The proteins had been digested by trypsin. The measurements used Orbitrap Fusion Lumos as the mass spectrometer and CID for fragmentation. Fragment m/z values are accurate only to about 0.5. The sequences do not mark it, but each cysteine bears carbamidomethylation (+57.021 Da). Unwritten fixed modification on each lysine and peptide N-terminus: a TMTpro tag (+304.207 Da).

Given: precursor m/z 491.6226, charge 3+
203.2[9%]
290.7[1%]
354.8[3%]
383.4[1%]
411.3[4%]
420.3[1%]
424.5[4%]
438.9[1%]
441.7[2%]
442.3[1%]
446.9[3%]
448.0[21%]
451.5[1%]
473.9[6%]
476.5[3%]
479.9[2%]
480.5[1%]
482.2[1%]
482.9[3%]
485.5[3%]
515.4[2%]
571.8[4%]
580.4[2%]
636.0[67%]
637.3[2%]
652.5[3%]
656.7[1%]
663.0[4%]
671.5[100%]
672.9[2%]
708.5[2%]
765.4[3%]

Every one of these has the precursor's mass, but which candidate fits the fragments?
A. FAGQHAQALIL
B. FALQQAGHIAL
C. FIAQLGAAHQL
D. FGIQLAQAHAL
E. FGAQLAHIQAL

(E)

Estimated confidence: secure
Fragment annotation:
y2 203.2
b5^2 411.3
b6^2 446.9
y9^2 482.9
b7^2 515.4
b8^2 571.8
b3 580.4
b9^2 636.0
y6 652.5
b10^2 671.5
b4 708.5
y7 765.4